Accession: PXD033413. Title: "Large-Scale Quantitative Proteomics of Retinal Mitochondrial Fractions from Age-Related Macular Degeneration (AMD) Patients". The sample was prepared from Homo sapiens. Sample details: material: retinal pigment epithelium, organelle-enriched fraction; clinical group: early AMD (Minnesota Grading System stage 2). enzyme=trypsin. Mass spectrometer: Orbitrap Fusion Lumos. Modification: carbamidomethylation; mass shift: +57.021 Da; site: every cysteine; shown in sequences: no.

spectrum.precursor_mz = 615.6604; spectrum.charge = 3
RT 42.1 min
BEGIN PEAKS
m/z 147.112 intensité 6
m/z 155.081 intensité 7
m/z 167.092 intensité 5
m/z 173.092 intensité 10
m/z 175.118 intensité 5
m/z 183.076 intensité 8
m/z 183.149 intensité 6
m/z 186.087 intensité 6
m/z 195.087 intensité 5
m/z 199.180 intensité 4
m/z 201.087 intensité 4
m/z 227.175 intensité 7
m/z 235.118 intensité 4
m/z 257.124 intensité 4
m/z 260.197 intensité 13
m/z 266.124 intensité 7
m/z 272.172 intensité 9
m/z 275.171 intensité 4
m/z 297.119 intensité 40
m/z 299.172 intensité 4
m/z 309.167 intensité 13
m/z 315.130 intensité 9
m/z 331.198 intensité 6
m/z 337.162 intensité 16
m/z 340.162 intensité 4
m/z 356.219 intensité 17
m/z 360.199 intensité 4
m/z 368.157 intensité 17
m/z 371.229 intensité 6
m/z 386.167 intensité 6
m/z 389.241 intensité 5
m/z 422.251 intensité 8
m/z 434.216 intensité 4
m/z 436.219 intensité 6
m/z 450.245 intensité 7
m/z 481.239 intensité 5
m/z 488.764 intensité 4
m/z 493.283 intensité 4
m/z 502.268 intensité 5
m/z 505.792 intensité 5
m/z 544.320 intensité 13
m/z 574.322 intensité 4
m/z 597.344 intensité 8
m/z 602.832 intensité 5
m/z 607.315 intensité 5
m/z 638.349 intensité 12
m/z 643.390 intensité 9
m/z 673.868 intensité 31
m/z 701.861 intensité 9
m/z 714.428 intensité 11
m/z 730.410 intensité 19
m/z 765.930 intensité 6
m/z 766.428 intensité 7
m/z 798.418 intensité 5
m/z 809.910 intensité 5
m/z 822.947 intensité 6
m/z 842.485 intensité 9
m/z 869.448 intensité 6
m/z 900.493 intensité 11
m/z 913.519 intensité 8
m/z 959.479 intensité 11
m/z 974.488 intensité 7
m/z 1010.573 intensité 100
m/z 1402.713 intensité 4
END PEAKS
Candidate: EANALAAGHPAQAVAINAR
How sure: 99%
Formula: C78H129N27O25
Calculated monoisotopic mass: 1843.9653 Da
Error: -3.2 ppm
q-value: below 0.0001
Fragment ions:
167.09 → internal-GH-28
173.09 → a_2
175.12 → y_1
183.08 → b_2-18
186.09 → internal-AN
195.09 → internal-GH
201.09 → b_2
235.12 → internal-HP
257.12 → internal-ANA
266.12 → internal-AGH
297.12 → b_3-18
299.17 → internal-NAL
315.13 → b_3
337.16 → internal-AAGH
360.20 → y_3
368.16 → b_4-18
386.17 → b_4
434.22 → internal-HPAQ
481.24 → b_5-18
505.79 → y_10^2+
544.32 → y_5
574.32 → y_11^2+
602.83 → y_12^2+
638.35 → y_13^2+
643.39 → y_6
673.87 → y_14^2+
714.43 → y_7
730.41 → y_15^2+
765.93 → y_16^2+
766.43 → y_16^2+ isotope
822.95 → y_17^2+
842.49 → y_8
913.52 → y_9
1010.57 → y_10